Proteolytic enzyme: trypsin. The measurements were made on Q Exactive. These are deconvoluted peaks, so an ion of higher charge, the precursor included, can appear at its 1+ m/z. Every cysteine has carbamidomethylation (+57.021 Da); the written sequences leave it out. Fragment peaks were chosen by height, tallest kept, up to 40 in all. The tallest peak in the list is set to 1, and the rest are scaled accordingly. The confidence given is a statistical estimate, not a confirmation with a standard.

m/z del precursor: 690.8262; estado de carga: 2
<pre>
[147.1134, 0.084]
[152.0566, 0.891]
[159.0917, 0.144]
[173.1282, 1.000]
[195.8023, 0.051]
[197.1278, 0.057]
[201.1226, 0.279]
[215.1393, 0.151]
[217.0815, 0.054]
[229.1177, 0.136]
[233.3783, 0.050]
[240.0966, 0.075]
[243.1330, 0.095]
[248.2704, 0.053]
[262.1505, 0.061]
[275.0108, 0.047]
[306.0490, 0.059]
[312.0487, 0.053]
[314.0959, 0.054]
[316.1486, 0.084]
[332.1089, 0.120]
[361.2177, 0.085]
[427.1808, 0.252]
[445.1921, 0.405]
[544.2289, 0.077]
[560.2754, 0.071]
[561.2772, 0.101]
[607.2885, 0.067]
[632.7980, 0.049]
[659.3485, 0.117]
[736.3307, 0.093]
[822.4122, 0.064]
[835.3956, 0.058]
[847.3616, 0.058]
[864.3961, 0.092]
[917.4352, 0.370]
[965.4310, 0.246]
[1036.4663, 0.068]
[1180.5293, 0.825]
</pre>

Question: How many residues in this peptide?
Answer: Length: 13 residues.

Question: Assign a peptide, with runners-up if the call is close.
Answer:
- TVGSATQEMDVSR (prob. 99%)

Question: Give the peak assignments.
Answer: 262.1505 y2; 361.2177 y3; 607.2885 y5; 736.3307 y6; 864.3961 y7; 965.4310 y8; 1036.4663 y9; 1180.5293 y11; 201.1226 b2; 847.3616 y7-NH3; 173.1282 a2

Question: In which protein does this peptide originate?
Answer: Vacuolar protein sorting-associated protein 13 (vps-13a, Q94010), residues 1027 to 1039.